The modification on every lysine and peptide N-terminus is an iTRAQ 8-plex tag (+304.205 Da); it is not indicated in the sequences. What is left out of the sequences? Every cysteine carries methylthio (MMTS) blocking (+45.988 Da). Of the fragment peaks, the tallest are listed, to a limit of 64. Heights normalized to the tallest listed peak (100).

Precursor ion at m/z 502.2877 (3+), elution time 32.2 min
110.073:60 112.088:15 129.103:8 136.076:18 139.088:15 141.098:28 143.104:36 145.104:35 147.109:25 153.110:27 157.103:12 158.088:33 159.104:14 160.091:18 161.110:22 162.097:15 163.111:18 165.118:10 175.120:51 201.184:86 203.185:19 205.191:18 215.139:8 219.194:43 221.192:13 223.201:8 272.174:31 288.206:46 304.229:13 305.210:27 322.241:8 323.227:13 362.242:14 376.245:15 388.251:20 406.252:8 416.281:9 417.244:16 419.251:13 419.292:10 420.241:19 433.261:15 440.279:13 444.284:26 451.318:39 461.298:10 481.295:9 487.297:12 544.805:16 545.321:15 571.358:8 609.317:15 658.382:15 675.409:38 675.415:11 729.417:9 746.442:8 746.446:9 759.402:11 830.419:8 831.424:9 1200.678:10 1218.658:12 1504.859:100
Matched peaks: y1 at 175.120, y2 at 288.206, y3 at 417.244, y6 at 759.402, b3 at 675.409, b4 at 746.446, b6^2 at 487.297, b7^2 at 544.805, b8^2 at 609.317, b3-NH3 at 658.382, b4-NH3 at 729.417, imm(R-NH3) at 112.088
Peptide: RVDALNDEIR (90%)
Molecular formula: C56[13C]7H109N20[15N]O21
Error: +6.7 ppm
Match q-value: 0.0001
Precursor neutral mass: 1503.841 Da
Residues whose order the peaks leave open: R1-D3, L5-N6

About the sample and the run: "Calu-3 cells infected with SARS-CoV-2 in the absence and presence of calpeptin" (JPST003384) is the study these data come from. The sample comes from Homo sapiens. The sample: strain: Calu-3; material: cells. The sample was digested using trypsin. Spectra from TripleTOF 5600.